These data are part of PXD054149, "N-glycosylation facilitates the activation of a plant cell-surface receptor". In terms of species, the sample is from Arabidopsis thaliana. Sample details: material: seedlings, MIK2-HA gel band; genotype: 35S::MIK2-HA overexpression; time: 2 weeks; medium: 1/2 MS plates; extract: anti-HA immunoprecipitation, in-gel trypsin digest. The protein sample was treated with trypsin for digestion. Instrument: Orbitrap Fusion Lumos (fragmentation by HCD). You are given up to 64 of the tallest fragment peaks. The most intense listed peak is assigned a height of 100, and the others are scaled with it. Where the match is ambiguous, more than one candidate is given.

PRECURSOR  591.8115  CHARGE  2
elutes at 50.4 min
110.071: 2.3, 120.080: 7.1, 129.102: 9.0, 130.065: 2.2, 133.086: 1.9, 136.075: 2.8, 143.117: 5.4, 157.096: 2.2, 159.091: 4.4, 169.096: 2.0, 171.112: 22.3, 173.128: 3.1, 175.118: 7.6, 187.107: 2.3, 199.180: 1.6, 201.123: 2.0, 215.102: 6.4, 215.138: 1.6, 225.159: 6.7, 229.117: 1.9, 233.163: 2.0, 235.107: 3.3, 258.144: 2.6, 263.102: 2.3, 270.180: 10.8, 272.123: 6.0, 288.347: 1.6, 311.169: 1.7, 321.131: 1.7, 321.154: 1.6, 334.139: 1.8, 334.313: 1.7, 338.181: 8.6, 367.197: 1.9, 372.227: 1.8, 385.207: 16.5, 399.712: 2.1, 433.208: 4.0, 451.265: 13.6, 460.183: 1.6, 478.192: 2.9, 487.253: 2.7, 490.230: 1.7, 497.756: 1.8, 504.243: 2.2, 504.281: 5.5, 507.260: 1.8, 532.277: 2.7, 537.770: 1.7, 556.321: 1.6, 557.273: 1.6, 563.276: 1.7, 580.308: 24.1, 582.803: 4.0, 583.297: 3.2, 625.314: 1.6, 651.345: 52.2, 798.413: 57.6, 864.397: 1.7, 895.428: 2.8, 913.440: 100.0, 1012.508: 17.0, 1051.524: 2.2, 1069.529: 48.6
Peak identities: 120.08 is imm. F | 129.10 is int(GV-CO) | 136.08 is imm. Y | 143.12 is a2+ | 157.10 is int(GV) | 171.11 is b2+ | 175.12 is y1+ | 187.11 is int(VD-CO) | 215.10 is int(VD) | 235.11 is int(DF-CO) | 263.10 is int(DF) | 270.18 is b3+ | 272.12 is int(GVD) | 321.15 is y2-NH3+ | 334.14 is int(DFA) | 338.18 is y2+ | 367.20 is b4-H2O+ | 385.21 is b4+ | 399.71 is y6++ | 433.21 is int(VDFA) | 451.27 is y3+ | 497.76 is y8-H2O++ | 504.28 is a5+ | 532.28 is b5+ | 563.28 is y4-NH3+ | 580.31 is y4+ | 582.80 is prec-H2O++ | 583.30 is prec-NH3++ | 651.35 is y5+ | 798.41 is y6+ | 895.43 is y7-H2O+ | 913.44 is y7+ | 1012.51 is y8+ | 1051.52 is y9-H2O+ | 1069.53 is y9+
Peptide matches:
  LGVDFAEIYR (0.99)
Mods: none | Monoisotopic mass: 1181.6081 Da | Precursor mass error: +0.3 ppm | Explained intensity: 88% | Measured neutral mass: 1181.608 Da | Residues the ladder does not order: none